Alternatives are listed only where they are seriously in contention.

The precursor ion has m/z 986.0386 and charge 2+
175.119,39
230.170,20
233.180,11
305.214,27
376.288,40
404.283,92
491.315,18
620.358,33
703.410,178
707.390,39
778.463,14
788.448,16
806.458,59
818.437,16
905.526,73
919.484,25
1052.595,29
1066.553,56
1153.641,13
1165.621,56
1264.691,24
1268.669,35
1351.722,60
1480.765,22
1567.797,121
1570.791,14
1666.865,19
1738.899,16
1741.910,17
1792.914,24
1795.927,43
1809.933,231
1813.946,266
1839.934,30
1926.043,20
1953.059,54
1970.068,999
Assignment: [TMTpro]-VSESVVFTDTNSILR
Confidence: firm, 99%
Mods: a TMTpro tag on the N-terminus | Formula: C80[13C]7H144N20[15N]2O29 | Monoisotopic mass: 1970.0645 Da | Share of listed intensity explained: 39% | Bond coverage: 11 of 14 | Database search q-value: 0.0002 | Neutral mass: 1970.063 Da | Order not shown by the fragments: T10-S12
Explained peaks: y1 (175.119), y6 (703.410), y7 (818.437), y8 (919.484), y9 (1066.553), y10 (1165.621), y11 (1264.691), y12 (1351.722), y13 (1480.765), y14 (1567.797), b1 (404.283), b2 (491.315), b3 (620.358), b4 (707.390), b5 (806.458), b6 (905.526), b7 (1052.595), b8 (1153.641), b9 (1268.669), b12 (1570.791), b5-H2O (788.448), a1 (376.288), a5 (778.463), tag ion (305.214)

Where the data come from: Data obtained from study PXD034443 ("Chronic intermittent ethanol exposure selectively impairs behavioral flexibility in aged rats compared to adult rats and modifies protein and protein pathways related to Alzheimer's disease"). Source species: Rattus norvegicus. Conditions of this sample: material: hippocampus; time: aged (70 weeks old at start); tmt mix: ethanol gavage and water gavage rats; fraction: 1. The sample was digested using trypsin. Data were collected on Q Exactive HF.